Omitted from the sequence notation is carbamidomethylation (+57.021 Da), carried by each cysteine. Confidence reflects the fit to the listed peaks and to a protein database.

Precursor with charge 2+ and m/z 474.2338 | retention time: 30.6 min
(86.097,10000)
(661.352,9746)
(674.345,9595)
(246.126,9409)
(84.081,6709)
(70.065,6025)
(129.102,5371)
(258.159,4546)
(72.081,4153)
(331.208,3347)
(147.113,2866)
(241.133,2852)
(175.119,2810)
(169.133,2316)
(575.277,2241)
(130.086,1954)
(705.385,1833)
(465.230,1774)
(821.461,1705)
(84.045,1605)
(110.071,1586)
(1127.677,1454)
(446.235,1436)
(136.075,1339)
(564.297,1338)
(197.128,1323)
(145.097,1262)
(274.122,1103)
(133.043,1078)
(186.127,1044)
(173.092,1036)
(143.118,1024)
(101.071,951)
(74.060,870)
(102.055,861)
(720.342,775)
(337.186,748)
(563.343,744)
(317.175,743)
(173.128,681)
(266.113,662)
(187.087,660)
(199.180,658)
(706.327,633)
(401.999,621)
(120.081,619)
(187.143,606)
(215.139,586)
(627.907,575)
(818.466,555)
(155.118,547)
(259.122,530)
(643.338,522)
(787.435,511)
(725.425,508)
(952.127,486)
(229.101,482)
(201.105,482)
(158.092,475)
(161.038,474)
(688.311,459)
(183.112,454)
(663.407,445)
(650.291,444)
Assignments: 175.12 is y1 +R, 331.21 is y3 +GV, 446.24 is y4 +D, 575.28 is y5 +E, 674.35 is y6 +V, 787.44 is y7 +I, 274.12 is b2 +CI, 158.09 is y1-NH3, 133.04 is a1, 246.13 is a2, 465.23 is prec-H2O^2+, 72.08 is imm. V, 84.05 is imm. E-H2O, 86.10 is imm. L/I, 102.06 is imm. E
Interpretation: CIVEDGVR (prob. 0.99)
Chemical formula: C38H66N12O14S | Theoretical neutral mass: 946.4542 Da | Intensity explained: 40% | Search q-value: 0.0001 | Protein match: mannose-1-phosphate guanylyltransferase (A0A3Q0KDS2) | Residues: 282-289 | Measured neutral mass: 946.453 Da | Residues whose order the peaks leave open: G6-V7

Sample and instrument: This sample is of Schistosoma mansoni origin. Recorded for this sample: material: esophageal fragment of adult worm; time: adult, 45 days after mouse infection. The peptides come from proteins digested with trypsin. Analysis was carried out on Q Exactive HF.